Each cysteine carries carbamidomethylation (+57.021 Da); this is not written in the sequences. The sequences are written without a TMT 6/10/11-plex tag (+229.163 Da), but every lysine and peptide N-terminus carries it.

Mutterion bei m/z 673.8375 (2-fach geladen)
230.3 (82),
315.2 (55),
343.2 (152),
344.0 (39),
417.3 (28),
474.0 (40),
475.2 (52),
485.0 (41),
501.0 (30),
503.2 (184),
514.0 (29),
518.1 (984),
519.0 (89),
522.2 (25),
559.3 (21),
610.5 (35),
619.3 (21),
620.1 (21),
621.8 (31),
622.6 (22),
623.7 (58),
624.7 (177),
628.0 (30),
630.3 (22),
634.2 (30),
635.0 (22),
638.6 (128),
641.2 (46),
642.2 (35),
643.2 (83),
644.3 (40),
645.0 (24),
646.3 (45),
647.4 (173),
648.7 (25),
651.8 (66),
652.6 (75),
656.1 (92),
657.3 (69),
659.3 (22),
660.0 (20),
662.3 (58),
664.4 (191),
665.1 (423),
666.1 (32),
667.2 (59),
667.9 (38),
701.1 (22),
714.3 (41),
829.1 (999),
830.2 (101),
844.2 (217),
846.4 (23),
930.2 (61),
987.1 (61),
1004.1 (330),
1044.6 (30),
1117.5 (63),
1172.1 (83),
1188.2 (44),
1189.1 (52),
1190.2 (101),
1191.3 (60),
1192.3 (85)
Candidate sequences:
1. ICPNDTGGQR [0.99]
Chemical formula: C51[13C]4H92N17[15N]O19S
Matched intensity: 55%
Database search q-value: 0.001
Protein match: Semaphorin-3C (Sema3c, Q62181)
Protein's organism: Mus musculus
What each peak is:
230.3 (82) ?,
315.2 (55) ?,
343.2 (152) b1,
344.0 (39) ?,
417.3 (28) ?,
474.0 (40) ?,
475.2 (52) a2,
485.0 (41) b2-H2O,
501.0 (30) y5-NH3,
503.2 (184) b2,
514.0 (29) ?,
518.1 (984) y5,
519.0 (89) y5 13C,
522.2 (25) ?,
559.3 (21) ?,
610.5 (35) ?,
619.3 (21) ?,
620.1 (21) ?,
621.8 (31) ?,
622.6 (22) ?,
623.7 (58) ?,
624.7 (177) ?,
628.0 (30) ?,
630.3 (22) ?,
634.2 (30) ?,
635.0 (22) ?,
638.6 (128) ?,
641.2 (46) ?,
642.2 (35) ?,
643.2 (83) ?,
644.3 (40) ?,
645.0 (24) ?,
646.3 (45) ?,
647.4 (173) ?,
648.7 (25) ?,
651.8 (66) ?,
652.6 (75) ?,
656.1 (92) ?,
657.3 (69) ?,
659.3 (22) ?,
660.0 (20) ?,
662.3 (58) ?,
664.4 (191) prec-H2O++,
665.1 (423) ?,
666.1 (32) ?,
667.2 (59) ?,
667.9 (38) ?,
701.1 (22) ?,
714.3 (41) b4,
829.1 (999) b5,
830.2 (101) b5 13C,
844.2 (217) y8,
846.4 (23) ?,
930.2 (61) b6,
987.1 (61) ?,
1004.1 (330) y9,
1044.6 (30) ?,
1117.5 (63) ?,
1172.1 (83) b9,
1188.2 (44) ?,
1189.1 (52) ?,
1190.2 (101) ?,
1191.3 (60) ?,
1192.3 (85) ?

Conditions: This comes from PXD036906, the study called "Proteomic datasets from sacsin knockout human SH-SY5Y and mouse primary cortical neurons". This one is from Mus musculus. Proteolytic enzyme: trypsin. The experiment used CID for fragmentation. Fragment tolerance: 0.5 m/z.